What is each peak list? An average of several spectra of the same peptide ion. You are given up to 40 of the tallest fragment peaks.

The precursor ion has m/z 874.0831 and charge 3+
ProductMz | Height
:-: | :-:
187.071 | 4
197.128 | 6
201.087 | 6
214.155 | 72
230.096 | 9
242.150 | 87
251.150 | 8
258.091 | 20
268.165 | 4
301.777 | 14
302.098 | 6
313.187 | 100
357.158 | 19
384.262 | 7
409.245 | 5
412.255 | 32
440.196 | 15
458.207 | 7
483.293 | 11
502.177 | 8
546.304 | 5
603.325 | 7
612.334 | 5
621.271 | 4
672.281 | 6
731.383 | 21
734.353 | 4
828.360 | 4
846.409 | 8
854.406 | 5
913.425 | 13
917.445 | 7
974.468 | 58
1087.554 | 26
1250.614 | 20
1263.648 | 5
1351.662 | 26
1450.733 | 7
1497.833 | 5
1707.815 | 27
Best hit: (cam)-IAAVAEDGEPC(cam)VTYIGADGAGHYVK
Confidence in the match: 0.99
Elemental formula: C114H174N30O39S; Calculated mass: 2619.2275 Da; Intensity explained: 89%; Cleavages seen: 17 of 24
Fragment assignments:
  409.245 y_3
  546.304 y_4
  603.325 y_5
  731.383 y_7
  846.409 y_8
  917.445 y_9
  974.468 y_10
  1087.554 y_11
  1250.614 y_12
  1351.662 y_13
  1450.733 y_14
  1707.815 y_16
  854.406 y_16++
  242.150 b_2
  313.187 b_3
  412.255 b_4
  483.293 b_5
  612.334 b_6
  913.425 b_9
  214.155 a_2
  384.262 a_4
  187.071 int. GE
  201.087 int. AE
  230.096 int. PC(cam)-CO
  258.091 int. PC(cam)
  302.098 int. EDG
  357.158 int. PC(cam)V
  458.207 int. PC(cam)VT
  621.271 int. PC(cam)VTY
  734.353 int. PC(cam)VTYI

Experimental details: The sample originates from Escherichia coli. Acquired with HCD fragmentation.